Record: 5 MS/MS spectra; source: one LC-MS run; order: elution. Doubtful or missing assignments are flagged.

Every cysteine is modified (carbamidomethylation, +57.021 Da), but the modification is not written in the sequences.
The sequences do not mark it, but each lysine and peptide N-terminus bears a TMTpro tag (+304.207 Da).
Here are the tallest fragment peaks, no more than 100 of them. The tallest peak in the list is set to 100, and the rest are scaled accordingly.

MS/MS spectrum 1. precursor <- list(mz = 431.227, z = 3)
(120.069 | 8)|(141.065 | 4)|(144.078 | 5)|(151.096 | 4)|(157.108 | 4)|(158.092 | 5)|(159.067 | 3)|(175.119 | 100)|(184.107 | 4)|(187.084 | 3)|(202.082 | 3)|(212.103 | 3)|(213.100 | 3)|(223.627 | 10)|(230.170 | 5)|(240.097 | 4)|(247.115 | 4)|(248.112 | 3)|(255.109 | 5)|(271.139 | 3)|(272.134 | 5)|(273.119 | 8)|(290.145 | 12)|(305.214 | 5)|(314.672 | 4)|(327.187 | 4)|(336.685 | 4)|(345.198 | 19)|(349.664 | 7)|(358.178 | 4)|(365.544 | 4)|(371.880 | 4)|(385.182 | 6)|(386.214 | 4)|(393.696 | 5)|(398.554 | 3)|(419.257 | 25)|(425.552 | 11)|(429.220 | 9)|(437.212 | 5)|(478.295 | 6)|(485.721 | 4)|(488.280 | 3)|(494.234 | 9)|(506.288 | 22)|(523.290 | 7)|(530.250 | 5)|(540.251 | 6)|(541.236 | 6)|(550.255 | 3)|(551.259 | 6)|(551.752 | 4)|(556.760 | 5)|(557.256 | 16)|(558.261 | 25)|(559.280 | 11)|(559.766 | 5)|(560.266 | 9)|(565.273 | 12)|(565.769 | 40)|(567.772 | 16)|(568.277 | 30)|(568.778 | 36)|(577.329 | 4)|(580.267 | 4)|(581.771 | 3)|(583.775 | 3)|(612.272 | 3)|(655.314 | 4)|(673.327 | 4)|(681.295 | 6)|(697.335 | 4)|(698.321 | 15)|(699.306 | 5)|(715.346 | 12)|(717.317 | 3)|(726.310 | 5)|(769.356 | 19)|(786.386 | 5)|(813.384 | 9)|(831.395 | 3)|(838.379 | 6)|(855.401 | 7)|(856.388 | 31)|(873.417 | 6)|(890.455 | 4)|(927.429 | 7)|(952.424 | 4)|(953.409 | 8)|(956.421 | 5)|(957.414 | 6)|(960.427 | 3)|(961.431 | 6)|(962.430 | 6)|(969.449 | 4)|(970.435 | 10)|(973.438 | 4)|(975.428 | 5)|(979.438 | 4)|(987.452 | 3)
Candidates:
  NSAS[-18.0106]AERDR [medium]
  NSASAE[-18.0106]RDR [very low]
Too few site-determining ions to place the modification firmly.
Source protein: RNA-binding protein 15 (RBM15, Q96T37)
Position in protein: 721-729
Observed mass: 1290.659 Da
Ion assignments for the first candidate: 141.065 [internal AS[-18.0106]], 157.108 [y1-H2O], 158.092 [y1-NH3], 175.119 [y1], 212.103 [internal AS[-18.0106]A], 223.627 [y3 2+], 272.134 [y2-H2O], 273.119 [y2-NH3], 290.145 [y2], 305.214 [cleaved tag], 349.664 [y6-NH3 2+], 358.178 [y6 2+], 385.182 [y7-NH3 2+], 393.696 [y7 2+], 419.257 [b1], 425.552 [p-NH3 3+], 429.220 [y3-NH3], 437.212 [y8 2+], 478.295 [a2], 488.280 [b2-H2O], 506.288 [b2], 558.261 [y4-NH3], 559.280 [b8 2+], 577.329 [b3], 697.335 [y6-H2O], 698.321 [y6-NH3], 715.346 [y6], 769.356 [y7-NH3], 786.386 [y7], 855.401 [y8-H2O], 856.388 [y8-NH3], 873.417 [y8]

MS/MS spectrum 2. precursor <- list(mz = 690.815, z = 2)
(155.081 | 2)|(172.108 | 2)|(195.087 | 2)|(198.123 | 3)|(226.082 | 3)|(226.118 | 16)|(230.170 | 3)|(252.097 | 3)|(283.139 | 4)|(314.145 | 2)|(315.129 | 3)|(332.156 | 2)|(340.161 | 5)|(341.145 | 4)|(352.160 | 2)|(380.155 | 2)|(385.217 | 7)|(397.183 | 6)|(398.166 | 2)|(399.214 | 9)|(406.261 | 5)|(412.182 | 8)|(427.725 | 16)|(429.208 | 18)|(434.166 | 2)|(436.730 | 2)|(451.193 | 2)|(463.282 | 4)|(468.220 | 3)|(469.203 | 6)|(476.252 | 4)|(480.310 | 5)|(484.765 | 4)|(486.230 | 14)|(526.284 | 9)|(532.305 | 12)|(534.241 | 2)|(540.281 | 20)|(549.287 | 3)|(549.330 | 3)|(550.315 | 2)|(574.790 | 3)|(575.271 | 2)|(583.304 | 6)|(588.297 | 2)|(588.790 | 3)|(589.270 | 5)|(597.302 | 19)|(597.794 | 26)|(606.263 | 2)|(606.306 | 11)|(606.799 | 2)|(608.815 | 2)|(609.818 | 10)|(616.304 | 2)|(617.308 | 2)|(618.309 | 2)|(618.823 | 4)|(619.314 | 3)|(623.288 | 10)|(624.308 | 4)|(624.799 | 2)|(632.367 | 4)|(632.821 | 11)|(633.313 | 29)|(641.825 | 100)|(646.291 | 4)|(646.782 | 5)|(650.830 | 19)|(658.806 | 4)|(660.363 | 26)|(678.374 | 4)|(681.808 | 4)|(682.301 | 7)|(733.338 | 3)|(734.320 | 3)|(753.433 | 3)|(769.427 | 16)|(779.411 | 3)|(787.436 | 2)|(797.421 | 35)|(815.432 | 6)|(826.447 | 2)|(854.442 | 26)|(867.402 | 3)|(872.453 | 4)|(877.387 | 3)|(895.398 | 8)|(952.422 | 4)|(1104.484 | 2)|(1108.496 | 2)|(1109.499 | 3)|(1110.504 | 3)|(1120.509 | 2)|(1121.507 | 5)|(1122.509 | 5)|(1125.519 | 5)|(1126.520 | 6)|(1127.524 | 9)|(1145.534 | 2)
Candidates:
  TGS[+79.9663]QHGPQNA [high]
Matched intensity: 57%
Source protein: Catenin delta-2 (CTNND2, Q9UQB3)
Position in protein: 472-481
Observed mass: 1379.615 Da
Cleavage: one end was not made by the enzyme
Residues whose order the peaks leave open: S3-Q4
Ion assignments: 155.081 [internal GP], 195.087 [internal HG], 198.123 [internal PQ-CO], 226.118 [internal PQ], 283.139 [internal GPQ], 314.145 [y3-H2O], 315.129 [y3-NH3], 332.156 [y3], 340.161 [internal PQN], 397.183 [internal GPQN], 399.214 [b5-H3PO4 2+], 406.261 [b1], 412.182 [y4-NH3], 427.725 [b6-H3PO4 2+], 429.208 [y4], 463.282 [b2], 469.203 [y5-NH3], 476.252 [b7-H3PO4 2+], 486.230 [y5], 532.305 [b3-H3PO4], 540.281 [b8-H3PO4 2+], 589.270 [b8 2+], 597.302 [b9-H3PO4 2+], 606.263 [y6-NH3], 623.288 [y6], 641.825 [p-H3PO4 2+], 646.291 [b9 2+], 660.363 [b4-H3PO4], 681.808 [p-H2O 2+], 682.301 [p-NH3 2+], 734.320 [y7-NH3], 797.421 [b5-H3PO4], 854.442 [b6-H3PO4], 867.402 [a5], 877.387 [b5-H2O], 895.398 [b5], 952.422 [b6]

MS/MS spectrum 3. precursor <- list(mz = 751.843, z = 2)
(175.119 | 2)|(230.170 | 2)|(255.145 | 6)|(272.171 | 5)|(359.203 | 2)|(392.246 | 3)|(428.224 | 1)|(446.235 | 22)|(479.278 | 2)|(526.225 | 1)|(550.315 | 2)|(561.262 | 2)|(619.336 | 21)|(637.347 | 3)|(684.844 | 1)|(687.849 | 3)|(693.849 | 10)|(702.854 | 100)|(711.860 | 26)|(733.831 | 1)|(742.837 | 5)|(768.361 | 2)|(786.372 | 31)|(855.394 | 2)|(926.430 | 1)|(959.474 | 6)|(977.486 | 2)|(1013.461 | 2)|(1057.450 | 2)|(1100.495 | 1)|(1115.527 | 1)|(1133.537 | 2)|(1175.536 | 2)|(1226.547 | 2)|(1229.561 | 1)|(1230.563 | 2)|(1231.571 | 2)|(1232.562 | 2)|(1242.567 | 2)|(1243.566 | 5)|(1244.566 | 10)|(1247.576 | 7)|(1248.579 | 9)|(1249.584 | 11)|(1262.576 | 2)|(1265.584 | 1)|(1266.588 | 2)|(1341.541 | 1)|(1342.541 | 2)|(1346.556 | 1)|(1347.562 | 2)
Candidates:
  SSAS[+79.9663]PQDSSPR [high]
Matched intensity: 66%
Source protein: Nuclear factor 1 B-type (NFIB, O00712)
Position in protein: 325-335
Observed mass: 1501.671 Da
Cleavage: one end was not made by the enzyme
Residues whose order the peaks leave open: P5-Q6
Ion assignments: 175.119 [y1], 255.145 [y2-NH3], 272.171 [y2], 359.203 [y3], 392.246 [b1], 428.224 [y4-H2O], 446.235 [y4], 479.278 [b2], 550.315 [b3], 561.262 [y5], 619.336 [b4-H3PO4], 702.854 [p-H3PO4 2+], 742.837 [p-H2O 2+], 768.361 [y7-H2O], 786.372 [y7], 855.394 [y8-H3PO4], 926.430 [y9-H3PO4], 959.474 [b7-H3PO4], 1013.461 [y10-H3PO4], 1057.450 [b7], 1133.537 [b9-H3PO4]

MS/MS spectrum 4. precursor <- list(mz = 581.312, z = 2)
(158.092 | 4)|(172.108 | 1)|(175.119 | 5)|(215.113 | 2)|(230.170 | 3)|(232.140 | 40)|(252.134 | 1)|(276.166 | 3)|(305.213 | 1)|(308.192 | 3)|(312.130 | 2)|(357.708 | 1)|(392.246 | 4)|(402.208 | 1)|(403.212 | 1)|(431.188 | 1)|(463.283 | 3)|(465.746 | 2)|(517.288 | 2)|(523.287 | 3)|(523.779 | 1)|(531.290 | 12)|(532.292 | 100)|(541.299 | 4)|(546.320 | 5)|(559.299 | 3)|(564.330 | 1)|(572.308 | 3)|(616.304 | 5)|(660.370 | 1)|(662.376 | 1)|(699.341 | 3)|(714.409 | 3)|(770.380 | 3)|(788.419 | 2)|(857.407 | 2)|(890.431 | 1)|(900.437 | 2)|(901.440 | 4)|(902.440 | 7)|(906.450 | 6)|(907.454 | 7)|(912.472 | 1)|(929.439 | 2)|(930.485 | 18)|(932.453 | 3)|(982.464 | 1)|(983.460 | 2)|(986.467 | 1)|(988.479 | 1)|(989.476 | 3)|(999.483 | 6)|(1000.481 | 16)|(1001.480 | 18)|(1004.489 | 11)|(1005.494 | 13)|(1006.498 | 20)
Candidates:
  SAT[-18.0106]PATDGR [fairly high]
Matched intensity: 27%
Source protein: CaM kinase-like vesicle-associated protein (CAMKV, Q8NCB2)
Position in protein: 425-433
Observed mass: 1160.609 Da
Residues whose order the peaks leave open: P4-A5, T6-D7
Ion assignments: 158.092 [y1-NH3], 175.119 [y1], 215.113 [y2-NH3], 232.140 [y2], 252.134 [internal AT[-18.0106]P], 305.213 [cleaved tag], 392.246 [b1], 431.188 [y4-NH3], 463.283 [b2], 546.320 [b3], 572.308 [p-H2O 2+], 616.304 [y6], 699.341 [y7], 714.409 [b5], 770.380 [y8], 912.472 [b7-H2O], 930.485 [b7]

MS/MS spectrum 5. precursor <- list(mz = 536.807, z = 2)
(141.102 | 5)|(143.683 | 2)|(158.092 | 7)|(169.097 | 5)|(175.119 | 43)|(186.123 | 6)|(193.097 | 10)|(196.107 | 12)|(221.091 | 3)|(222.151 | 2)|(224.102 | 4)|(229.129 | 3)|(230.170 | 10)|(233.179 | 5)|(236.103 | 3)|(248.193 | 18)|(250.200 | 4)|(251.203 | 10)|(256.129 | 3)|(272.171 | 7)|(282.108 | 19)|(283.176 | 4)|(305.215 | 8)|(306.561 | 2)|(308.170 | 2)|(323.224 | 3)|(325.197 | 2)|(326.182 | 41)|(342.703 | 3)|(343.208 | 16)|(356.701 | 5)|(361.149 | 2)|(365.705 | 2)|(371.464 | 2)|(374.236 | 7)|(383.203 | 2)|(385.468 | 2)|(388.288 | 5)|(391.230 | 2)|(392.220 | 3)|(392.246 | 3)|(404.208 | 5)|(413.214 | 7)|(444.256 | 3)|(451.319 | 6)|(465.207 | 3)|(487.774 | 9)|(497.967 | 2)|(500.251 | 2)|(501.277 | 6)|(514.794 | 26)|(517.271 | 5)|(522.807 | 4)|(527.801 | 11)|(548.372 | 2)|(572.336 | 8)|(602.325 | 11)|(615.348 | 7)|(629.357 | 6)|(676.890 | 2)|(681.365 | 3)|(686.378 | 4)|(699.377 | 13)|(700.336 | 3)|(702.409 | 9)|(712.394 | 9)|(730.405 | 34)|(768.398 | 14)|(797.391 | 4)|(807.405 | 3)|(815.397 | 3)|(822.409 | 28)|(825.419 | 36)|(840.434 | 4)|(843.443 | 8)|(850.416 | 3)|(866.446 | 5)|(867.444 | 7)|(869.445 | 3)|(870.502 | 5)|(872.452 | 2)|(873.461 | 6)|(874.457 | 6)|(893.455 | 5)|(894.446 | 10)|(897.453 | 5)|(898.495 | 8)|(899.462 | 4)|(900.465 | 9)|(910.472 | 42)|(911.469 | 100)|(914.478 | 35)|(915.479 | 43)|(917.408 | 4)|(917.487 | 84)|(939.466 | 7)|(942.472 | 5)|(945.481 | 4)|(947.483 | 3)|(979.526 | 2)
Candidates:
  S[-18.0106]PTGTPAR [fairly high]
Matched intensity: 25%
Source protein: Transformer-2 protein homolog alpha (TRA2A, Q13595)
Position in protein: 20-27
Observed mass: 1071.599 Da
Residues whose order the peaks leave open: P6-A7
Ion assignments: 158.092 [y1-NH3], 175.119 [y1], 229.129 [y2-NH3], 256.129 [internal PTG], 305.215 [cleaved tag], 325.197 [y3-H2O], 326.182 [y3-NH3], 343.208 [y3], 374.236 [b1], 444.256 [y4], 501.277 [y5], 527.801 [p-H2O 2+], 572.336 [b3], 602.325 [y6], 629.357 [b4], 681.365 [y7-H2O], 699.377 [y7], 702.409 [a5], 712.394 [b5-H2O], 730.405 [b5], 870.502 [a7], 898.495 [b7]

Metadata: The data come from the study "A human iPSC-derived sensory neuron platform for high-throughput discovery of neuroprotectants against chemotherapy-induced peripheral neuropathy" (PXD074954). Sample: Homo sapiens. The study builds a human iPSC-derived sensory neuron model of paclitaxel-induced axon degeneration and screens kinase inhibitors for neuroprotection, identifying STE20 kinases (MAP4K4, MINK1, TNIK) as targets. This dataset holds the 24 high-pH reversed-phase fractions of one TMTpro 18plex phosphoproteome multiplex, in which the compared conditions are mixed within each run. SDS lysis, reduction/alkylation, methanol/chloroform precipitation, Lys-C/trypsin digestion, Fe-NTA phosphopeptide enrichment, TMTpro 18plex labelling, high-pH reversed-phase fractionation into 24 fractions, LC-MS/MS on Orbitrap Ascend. Sample details: run type: fraction series; extract: Fe-NTA phosphopeptide enrichment; fraction: 7. The protein sample was treated with trypsin for digestion. Spectra from Orbitrap Ascend, fragmentation method HCD.